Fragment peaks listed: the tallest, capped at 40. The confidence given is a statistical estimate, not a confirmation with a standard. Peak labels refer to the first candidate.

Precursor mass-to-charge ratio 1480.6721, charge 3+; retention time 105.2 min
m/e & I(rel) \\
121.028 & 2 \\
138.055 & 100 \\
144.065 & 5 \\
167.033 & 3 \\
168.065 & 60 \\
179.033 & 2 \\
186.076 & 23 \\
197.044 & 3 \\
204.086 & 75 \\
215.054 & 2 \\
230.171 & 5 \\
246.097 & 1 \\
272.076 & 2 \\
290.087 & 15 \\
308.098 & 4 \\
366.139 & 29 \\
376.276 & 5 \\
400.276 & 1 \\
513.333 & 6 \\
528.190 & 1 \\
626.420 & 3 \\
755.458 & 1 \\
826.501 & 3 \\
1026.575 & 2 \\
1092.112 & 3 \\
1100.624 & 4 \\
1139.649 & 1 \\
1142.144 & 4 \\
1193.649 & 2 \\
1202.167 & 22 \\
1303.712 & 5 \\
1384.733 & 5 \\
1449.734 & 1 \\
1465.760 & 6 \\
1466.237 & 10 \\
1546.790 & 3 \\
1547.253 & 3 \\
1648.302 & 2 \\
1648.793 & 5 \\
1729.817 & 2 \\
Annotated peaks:
HexNAc fragment oxonium	138.055
HexNAc fragment oxonium	144.065
HexNAc-2H2O oxonium	168.065
HexNAc-H2O oxonium	186.076
HexNAc oxonium	204.086
cleaved tag	230.171
HexHexNAc oxonium	366.139
y1	376.276
b2	400.276
y2	513.333
Hex2HexNAc oxonium	528.190
y3	626.420
y4	755.458
y5	826.501
y7	1026.575
Y0^2+	1100.624
y8	1139.649
Y1^2+	1202.167
Y2^2+	1303.712
Y3^2+	1384.733
Y4^2+	1465.760
Y5^2+	1546.790
Best match: [TMT6plex]-GLGFNLTELAEAEIHK[TMT6plex] plus an N-glycan near 2239 Da; its composition is open, taking the precursor as the M+1 isotope peak
Certainty: high
Neutral mass: 4438.994 Da

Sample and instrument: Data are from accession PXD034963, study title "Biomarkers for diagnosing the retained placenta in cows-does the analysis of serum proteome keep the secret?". Species sampled: Bos taurus. Sample details: material: serum; time: 12-24 h after calving; mixed groups: retained placenta and physiologic puerperium samples plus pooled internal standard. Digest: trypsin. Instrument of acquisition: Q Exactive.